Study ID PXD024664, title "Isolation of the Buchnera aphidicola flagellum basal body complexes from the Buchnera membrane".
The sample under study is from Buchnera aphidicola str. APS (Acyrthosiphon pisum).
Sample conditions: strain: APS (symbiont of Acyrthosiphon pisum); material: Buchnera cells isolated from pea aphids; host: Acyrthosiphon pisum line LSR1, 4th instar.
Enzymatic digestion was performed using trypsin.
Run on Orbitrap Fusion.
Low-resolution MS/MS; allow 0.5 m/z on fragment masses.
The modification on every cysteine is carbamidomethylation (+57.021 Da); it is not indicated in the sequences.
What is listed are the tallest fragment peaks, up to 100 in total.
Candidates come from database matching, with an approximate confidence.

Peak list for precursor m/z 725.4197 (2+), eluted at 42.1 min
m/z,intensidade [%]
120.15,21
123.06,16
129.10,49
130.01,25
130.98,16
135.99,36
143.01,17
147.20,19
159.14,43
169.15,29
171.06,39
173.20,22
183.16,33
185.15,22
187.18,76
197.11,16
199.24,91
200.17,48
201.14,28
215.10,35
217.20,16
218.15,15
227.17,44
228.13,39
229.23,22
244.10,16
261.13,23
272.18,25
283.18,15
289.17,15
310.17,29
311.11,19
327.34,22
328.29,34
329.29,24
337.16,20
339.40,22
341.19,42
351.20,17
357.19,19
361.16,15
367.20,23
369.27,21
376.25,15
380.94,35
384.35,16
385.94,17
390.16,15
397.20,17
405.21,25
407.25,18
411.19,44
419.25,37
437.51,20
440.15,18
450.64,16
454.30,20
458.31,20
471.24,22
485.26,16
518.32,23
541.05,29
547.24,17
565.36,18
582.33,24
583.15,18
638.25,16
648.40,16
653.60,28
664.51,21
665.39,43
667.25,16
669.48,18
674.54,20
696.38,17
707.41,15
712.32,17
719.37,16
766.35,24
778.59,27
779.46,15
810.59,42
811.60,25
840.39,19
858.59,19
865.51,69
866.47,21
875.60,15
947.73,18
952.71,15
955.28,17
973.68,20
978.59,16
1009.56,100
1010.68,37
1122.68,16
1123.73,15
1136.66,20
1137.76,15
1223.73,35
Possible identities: {"IITIGSVIAYTGNK": "99%"}
PTMs: none; Formula: C66H112N16O20; Monoisotopic mass: 1448.8239 Da; Mass error: +0.7 ppm; Share of listed intensity explained: 27%; Bonds covered: 9 of 13; Protein: 3-oxoacyl-[acyl-carrier-protein] reductase FabG (fabG, P57432); Location: 133-146; Measured neutral mass: 1448.825 Da; Stretches of unproven order: G5-S6, I8-A9, T11-G12
Fragment annotation:
* 129.10 = y1-H2O
* 135.99 = Y immonium
* 147.20 = y1
* 199.24 = a2
* 227.17 = b2
* 261.13 = y2
* 310.17 = b3-H2O
* 328.29 = b3
* 419.25 = y4
* 582.33 = y5
* 766.35 = y7
* 865.51 = y8
* 866.47 = y8 iso1
* 1009.56 = y10
* 1010.68 = y10 iso1
* 1122.68 = y11
* 1223.73 = y12